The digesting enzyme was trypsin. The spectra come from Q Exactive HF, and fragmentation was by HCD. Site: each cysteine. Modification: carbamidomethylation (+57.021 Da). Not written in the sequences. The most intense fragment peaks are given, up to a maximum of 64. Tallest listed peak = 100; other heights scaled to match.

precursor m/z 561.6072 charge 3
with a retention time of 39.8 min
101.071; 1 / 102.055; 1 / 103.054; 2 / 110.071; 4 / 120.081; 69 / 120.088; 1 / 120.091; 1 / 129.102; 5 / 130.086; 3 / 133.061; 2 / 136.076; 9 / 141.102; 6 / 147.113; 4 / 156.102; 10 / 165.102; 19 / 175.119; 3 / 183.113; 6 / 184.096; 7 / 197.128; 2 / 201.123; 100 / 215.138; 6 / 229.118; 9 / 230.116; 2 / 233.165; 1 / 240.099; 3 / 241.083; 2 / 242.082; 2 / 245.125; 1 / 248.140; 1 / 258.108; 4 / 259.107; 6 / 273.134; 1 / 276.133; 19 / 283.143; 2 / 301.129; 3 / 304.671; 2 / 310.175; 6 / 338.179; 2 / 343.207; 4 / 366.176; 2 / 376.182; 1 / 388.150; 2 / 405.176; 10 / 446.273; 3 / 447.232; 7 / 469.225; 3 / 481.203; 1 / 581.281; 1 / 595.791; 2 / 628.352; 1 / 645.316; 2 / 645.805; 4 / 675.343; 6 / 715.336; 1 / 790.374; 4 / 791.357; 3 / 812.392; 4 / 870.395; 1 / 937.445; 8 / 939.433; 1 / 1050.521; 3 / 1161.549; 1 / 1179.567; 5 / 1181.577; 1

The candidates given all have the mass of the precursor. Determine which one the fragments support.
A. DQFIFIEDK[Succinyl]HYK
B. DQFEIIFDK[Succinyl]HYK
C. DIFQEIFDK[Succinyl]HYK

Option C. Matched b and y ions: 7 for A, 9 for B and 12 for C.

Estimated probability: 99%
Fragment annotation:
- y1, 147.11
- y2, 310.18
- y3, 447.23
- y4, 675.34
- y4²⁺, 338.18
- y5, 790.37
- y6, 937.45
- y6²⁺, 469.23
- y7, 1050.52
- y8, 1179.57
- b2, 229.12
- b3, 376.18
- y1-H2O, 129.10
- y1-NH3, 130.09
- y8-H2O, 1161.55
- y8-H2O²⁺, 581.28
- y9-H2O²⁺, 645.32
- y9-NH3²⁺, 645.81
- a2, 201.12
- int. QE-H2O, 240.10
- int. FQ-CO, 248.14
- int. QE, 258.11
- int. HY-CO, 273.13
- int. FQ, 276.13
- int. HY, 301.13
- int. K[Succinyl]H, 366.18
- int. FQE, 405.18
- int. DK[Succinyl]H, 481.20
- imm(Q), 101.07
- imm(E), 102.06
- imm(H), 110.07
- imm(F), 120.08
- imm(Y), 136.08